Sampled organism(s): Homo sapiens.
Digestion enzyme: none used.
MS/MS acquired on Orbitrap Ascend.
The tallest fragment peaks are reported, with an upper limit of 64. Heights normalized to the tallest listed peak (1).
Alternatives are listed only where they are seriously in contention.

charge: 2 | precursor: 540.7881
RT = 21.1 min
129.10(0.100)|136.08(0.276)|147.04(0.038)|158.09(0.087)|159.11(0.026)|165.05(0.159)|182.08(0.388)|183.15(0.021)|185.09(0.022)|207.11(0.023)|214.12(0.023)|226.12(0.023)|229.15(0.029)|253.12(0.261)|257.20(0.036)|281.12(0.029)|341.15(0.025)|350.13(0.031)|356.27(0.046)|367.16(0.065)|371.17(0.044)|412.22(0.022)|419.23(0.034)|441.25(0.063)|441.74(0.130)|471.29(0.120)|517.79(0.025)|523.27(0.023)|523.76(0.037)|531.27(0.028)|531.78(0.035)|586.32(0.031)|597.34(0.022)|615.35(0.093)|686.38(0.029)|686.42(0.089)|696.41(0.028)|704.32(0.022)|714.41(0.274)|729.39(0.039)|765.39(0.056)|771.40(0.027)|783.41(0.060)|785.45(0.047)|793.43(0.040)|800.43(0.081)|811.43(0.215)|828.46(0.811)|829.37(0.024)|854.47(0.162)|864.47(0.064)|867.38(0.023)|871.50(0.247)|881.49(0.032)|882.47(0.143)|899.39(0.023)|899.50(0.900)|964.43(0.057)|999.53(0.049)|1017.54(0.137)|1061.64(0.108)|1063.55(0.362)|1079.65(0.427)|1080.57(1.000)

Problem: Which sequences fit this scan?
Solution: KKVDGSVNAY [confident]

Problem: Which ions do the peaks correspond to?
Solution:
182.08,y1 +Y
253.12,y2 +A
367.16,y3 +N
257.20,b2 +KK
356.27,b3 +V
471.29,b4 +D
615.35,b6 +GS
714.41,b7 +V
828.46,b8 +N
899.50,b9 +A
350.13,y3-NH3
597.34,b6-H2O
811.43,b8-NH3
881.49,b9-H2O
882.47,b9-NH3
441.25,b9-H2O 2+
441.74,b9-NH3 2+
686.42,a7
871.50,a9
531.78,parent-H2O 2+
1080.57,parent
214.12,int(VN)
136.08,Y immonium

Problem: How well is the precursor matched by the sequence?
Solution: A theoretical m/z of 540.7878 puts the error at +0.5 ppm.

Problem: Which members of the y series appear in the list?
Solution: y1, y2 and y3.

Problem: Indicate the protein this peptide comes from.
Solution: U4/U6.U5 small nuclear ribonucleoprotein 27 kDa protein (SNRNP27, Q8WVK2), residues 118 to 127.